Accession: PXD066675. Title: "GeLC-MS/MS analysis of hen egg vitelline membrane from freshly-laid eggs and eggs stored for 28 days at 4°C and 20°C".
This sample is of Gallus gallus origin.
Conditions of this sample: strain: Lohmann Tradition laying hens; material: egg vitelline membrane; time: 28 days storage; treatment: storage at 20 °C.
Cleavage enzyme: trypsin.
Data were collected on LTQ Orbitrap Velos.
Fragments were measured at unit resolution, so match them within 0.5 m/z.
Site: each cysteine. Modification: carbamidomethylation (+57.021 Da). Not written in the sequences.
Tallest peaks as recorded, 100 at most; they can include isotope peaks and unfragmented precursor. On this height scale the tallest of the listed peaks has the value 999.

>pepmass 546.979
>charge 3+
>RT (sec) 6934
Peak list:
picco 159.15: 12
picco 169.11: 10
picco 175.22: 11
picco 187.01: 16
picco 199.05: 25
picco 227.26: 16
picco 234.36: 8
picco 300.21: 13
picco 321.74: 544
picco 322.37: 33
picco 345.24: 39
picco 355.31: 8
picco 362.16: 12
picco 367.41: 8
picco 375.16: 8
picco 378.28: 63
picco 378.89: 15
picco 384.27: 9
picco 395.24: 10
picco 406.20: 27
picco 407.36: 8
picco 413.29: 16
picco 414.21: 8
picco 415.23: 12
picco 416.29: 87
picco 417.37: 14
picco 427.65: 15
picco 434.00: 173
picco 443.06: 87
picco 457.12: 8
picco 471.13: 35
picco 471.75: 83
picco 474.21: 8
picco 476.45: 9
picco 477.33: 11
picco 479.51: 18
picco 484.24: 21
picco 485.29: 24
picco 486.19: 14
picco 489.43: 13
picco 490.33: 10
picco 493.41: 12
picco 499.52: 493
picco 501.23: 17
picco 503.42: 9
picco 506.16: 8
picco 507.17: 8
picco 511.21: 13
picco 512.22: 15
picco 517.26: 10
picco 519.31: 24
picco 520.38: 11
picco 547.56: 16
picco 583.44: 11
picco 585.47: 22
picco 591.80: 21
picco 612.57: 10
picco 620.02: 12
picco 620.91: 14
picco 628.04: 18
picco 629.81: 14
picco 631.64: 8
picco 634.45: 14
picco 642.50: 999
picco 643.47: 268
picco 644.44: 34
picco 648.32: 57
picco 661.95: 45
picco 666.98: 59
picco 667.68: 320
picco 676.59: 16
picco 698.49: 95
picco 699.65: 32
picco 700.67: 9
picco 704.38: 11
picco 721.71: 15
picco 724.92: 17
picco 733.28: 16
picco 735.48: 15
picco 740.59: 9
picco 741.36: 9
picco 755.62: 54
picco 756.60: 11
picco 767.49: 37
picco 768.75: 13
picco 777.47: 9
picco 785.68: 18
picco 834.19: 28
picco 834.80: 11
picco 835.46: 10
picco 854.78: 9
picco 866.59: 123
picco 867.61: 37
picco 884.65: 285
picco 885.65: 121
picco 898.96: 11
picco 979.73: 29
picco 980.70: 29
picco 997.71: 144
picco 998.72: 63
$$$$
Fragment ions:
| m/z | ion |
|---|---|
| 345.24 | y3 |
| 416.29 | y4 |
| 642.50 | y6 |
| 321.74 | y6++ |
| 755.62 | y7 |
| 378.28 | y7++ |
| 471.75 | y9++ |
| 585.47 | b5 |
| 698.49 | b6 |
| 884.65 | b8 |
| 443.06 | b8++ |
| 997.71 | b9 |
| 499.52 | b9++ |
| 767.49 | b7-H2O |
| 866.59 | b8-H2O |
| 434.00 | b8-H2O++ |
| 979.73 | b9-H2O |
| 667.68 | b13-H2O++ |
| 417.37 | y4 isotope |
| 643.47 | y6 isotope |
| 699.65 | b6 isotope |
| 756.60 | y7 isotope |
| 867.61 | b8-H2O isotope |
| 885.65 | b8 isotope |
| 998.72 | b9 isotope |
Suggested sequence: VADLWLSVIPEAGLR (firm)
PTMs: none
Explained intensity: 78%
Bond coverage: 6 of 14
Stretches of unproven order: V1-W5, S7-V8, P10-E11, G13-R15